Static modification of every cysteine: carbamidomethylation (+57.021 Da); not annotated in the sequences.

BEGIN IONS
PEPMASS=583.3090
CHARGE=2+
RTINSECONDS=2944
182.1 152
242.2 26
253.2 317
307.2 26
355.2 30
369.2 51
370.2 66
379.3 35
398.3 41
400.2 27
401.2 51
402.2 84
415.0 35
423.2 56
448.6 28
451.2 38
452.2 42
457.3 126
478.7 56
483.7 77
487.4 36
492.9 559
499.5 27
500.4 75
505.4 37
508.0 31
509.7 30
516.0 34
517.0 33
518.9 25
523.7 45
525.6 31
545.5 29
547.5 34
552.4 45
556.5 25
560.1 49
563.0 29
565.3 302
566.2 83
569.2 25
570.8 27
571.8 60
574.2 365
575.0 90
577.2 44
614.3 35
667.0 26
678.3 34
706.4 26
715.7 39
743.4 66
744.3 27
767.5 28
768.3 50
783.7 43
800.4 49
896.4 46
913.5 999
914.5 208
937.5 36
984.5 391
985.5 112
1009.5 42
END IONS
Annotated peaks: 182.1 = y1 +Y, 253.2 = y2 +A, 423.2 = y4 +GI, 768.3 = y7 +TDE, 1009.5 = y9 +LK, 398.3 = b4, 499.5 = b5 +T, 614.3 = b6 +D, 743.4 = b7 +E, 800.4 = b8 +G, 913.5 = b9 +I, 457.3 = b9++, 984.5 = b10 +A, 492.9 = b10++, 242.2 = a3, 370.2 = a4, 574.2 = prec-H2O++, 744.3 = b7 iso1, 914.5 = b9 iso1, 985.5 = b10 iso1
Match: GVLKTDEGIAY (confidence 99%)
Formula: C52H84N12O18
Monoisotopic mass: 1164.6027 Da
Cleavages seen: 8 of 10
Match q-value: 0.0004
Protein's organism: Homo sapiens
Residues whose order the peaks leave open: G1-V2, L3-K4

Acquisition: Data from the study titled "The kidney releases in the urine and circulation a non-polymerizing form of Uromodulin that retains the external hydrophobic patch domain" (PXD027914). Organism(s): Homo sapiens. The sample: method: Orbitrap Fusion Lumos, chymotrypsin digest, CID. Protease for the digest: chymotrypsin. Note that fragmentation was by CID. MS2 resolution: low (0.5 m/z tolerance).